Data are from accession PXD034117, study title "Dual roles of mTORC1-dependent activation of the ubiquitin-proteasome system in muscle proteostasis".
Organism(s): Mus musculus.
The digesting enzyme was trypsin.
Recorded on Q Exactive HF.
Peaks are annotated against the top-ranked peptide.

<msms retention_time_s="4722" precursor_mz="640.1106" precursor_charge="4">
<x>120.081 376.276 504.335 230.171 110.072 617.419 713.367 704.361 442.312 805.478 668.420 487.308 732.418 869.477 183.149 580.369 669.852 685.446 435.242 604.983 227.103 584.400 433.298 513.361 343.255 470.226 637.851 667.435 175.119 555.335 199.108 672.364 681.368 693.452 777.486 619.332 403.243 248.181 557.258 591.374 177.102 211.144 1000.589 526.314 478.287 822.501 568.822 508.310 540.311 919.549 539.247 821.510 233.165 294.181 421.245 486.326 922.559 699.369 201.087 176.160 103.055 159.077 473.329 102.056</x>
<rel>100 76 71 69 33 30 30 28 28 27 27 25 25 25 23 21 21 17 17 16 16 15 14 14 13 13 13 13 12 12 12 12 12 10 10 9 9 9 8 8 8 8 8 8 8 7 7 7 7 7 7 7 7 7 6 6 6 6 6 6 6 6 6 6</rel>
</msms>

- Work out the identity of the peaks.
  * 376.276 = y1 +K(tmt)
* 504.335 = y2 +Q
* 617.419 = y3 +L
* 821.510 = y5 +GF
* 922.559 = y6 +T
* 619.332 = b3 +(tmt)-M(ox)EL
* 732.418 = b4 +L
* 869.477 = b5 +H
* 435.242 = b5^2
* 540.311 = b7^2 +PL
* 568.822 = b8^2 +G
* 669.852 = b10^2 +SD
* 713.367 = b11^2 +S
* 486.326 = y2-H2O
* 487.308 = y2-NH3
* 555.335 = b3-CH4SO
* 668.420 = b4-CH4SO
* 805.478 = b5-CH4SO
* 704.361 = b11-H2O^2
* 159.077 = internal TG
* 183.149 = internal PL-CO
* 211.144 = internal PL
* 470.226 = internal PLGSD
* 557.258 = internal PLGSDS
* 102.056 = immonium E
* 110.072 = immonium H
* 120.081 = immonium F
* 230.171 = whole tag

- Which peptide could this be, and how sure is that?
  1) (tmt)-M(ox)ELLHPLGSDSPITGFLQK(tmt) (99%)

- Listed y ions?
  y1, y2, y3, y5 and y6.

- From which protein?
  Methylmalonyl-CoA epimerase, mitochondrial (Mcee, Q9D1I5), residues 98 to 116.